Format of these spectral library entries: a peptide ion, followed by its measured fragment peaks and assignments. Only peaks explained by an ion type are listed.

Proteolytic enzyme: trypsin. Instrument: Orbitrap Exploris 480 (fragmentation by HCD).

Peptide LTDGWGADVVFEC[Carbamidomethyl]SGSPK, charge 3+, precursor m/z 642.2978
[101.071, 8] internal-GA-28,[102.055, 24] imm(E),[120.081, 100] imm(F),[129.066, 8] internal-GA,[129.102, 28] y1-18
[130.086, 4] y1-17,[133.043, 11] imm(C(cam)),[147.113, 17] y1,[157.097, 5] y3-18^2,[159.092, 11] imm(W)
[187.144, 13] a2,[197.129, 4] b2-18,[215.138, 17] b2,[244.094, 8] internal-GAD,[244.164, 32] y2
[249.124, 10] internal-FE-28,[277.118, 13] internal-FE,[312.153, 4] b3-18,[331.198, 10] y3,[387.186, 6] b4
[388.218, 4] y4,[416.157, 5] internal-DGWG,[475.252, 14] y5,[573.270, 11] b5,[630.290, 5] b6
[635.279, 49] y6,[746.318, 9] y7-18,[764.325, 55] y7,[798.345, 6] b8-18,[816.353, 45] b8
[893.382, 8] y8-18,[911.392, 99] y8,[915.420, 28] b9,[1010.463, 22] y9,[1014.479, 13] b10
Estimated confidence: almost certain, 99%

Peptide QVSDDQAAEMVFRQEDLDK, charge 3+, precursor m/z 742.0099
[101.071, 32] a1,[102.054, 10] imm(E),[120.080, 21] imm(F),[129.102, 34] y1-18,[130.086, 17] y1-17
[147.113, 49] y1,[200.139, 100] a2,[210.123, 19] b2-18,[211.106, 22] b2-17,[228.134, 35] b2
[262.139, 23] y2,[298.137, 12] b3-17,[318.092, 20] internal-SDD,[375.224, 27] y3,[413.167, 7] b4-17
[446.149, 7] internal-SDDQ,[490.249, 9] y4,[527.208, 11] b5-18,[528.195, 13] b5-17,[640.815, 8] y10^2
[641.317, 11] y10^2 13C,[705.334, 19] y11^2,[727.291, 7] b7-17,[736.008, 22] precursor-18^3,[776.375, 49] y13^2
[831.888, 14] y14-17^2,[840.406, 26] y14^2,[897.923, 25] y15^2,[898.417, 43] y15^2 13C,[916.400, 11] b16-18^2
[998.947, 83] y17^2,[1030.448, 9] b18-18^2,[1048.476, 9] y18^2,[1050.519, 10] y8,[1149.574, 10] y9
Estimated confidence: almost certain, 99%

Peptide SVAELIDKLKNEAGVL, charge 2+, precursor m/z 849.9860
[159.112, 74] a2,[187.107, 91] b2,[228.134, 40] internal-AGV,[258.144, 83] b3,[300.155, 28] internal-VAE
[314.171, 40] internal-AEL,[357.175, 72] internal-EAGV,[359.190, 17] a4,[369.174, 21] b4-18,[387.187, 100] b4
[472.274, 22] a5,[482.262, 78] b5-18,[500.271, 69] b5,[613.349, 29] b6,[728.385, 20] b7
[730.399, 41] y7,[756.932, 19] y14^2,[784.437, 32] b15^2,[841.473, 34] precursor-17^2,[856.467, 36] b8
[969.556, 58] b9,[971.571, 26] y9,[1068.613, 70] y10-18,[1086.611, 63] y10,[1181.679, 26] y11-18
[1199.685, 63] y11,[1312.783, 23] y12,[1340.756, 17] b12,[1512.890, 17] y14
Estimated confidence: almost certain, 99%

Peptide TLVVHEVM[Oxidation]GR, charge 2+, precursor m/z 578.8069
[102.055, 8] imm(E),[110.071, 36] imm(H),[175.118, 25] y1,[187.144, 72] a2,[215.138, 100] b2
[232.140, 8] y2,[314.207, 57] b3,[336.204, 5] internal-VVH,[340.678, 10] y6-64^2,[372.676, 47] y6^2
[379.177, 5] y3,[390.211, 5] y7-64^2,[413.278, 8] b4,[414.242, 8] y4-64,[422.209, 27] y7^2
[439.746, 6] y8-64^2,[471.744, 29] y8^2,[478.244, 20] y4,[528.288, 5] y9^2,[543.288, 14] y5-64
[550.331, 10] b5,[607.286, 37] y5,[679.374, 9] b6,[680.350, 39] y6-64,[744.343, 87] y6
[779.414, 31] y7-64,[843.411, 57] y7,[878.487, 18] y8-64,[942.481, 29] y8
Estimated confidence: highly likely, 90%